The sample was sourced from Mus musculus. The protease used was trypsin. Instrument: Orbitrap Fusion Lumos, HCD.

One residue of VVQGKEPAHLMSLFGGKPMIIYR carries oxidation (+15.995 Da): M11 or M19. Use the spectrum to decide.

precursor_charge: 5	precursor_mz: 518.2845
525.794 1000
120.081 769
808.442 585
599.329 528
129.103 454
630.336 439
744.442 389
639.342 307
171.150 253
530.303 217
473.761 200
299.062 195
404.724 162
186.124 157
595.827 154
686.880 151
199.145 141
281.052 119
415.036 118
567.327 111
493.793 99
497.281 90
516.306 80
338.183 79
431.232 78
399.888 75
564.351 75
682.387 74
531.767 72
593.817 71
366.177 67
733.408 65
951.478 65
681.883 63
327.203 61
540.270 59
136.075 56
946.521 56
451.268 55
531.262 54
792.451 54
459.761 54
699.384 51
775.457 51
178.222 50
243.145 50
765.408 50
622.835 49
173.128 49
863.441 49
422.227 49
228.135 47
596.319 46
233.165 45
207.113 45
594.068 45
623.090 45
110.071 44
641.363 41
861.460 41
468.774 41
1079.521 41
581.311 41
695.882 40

y9^2 at 525.794, b12^2 at 639.342 and y6 at 808.442 will fit M19 but will not fit M11. The modification lies on M19, hence VVQGKEPAHLMSLFGGKPM(ox)IIYR.

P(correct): 99%
Fragment annotation:
ion	m/z
imm. H	110.071
imm. F	120.081
imm. Y	136.075
a2	171.150
internal GK	186.124
b2	199.145
internal VQ	228.135
internal GGK	243.145
b3	327.203
y2	338.183
y10^3	399.888
y6^2	404.724
y3	451.268
y7^2	468.774
b9^2	473.761
y9-64^2	493.793
y8^2	497.281
y9^2	525.794
b10^2	530.303
y4	564.351
y10-64^2	567.327
b11^2	595.827
y10^2	599.329
b12-18^2	630.336
b12^2	639.342
b6	641.363
b13-18^2	686.880
b13^2	695.882
y12^2	699.384
y6-64	744.442
y6	808.442
b9	946.521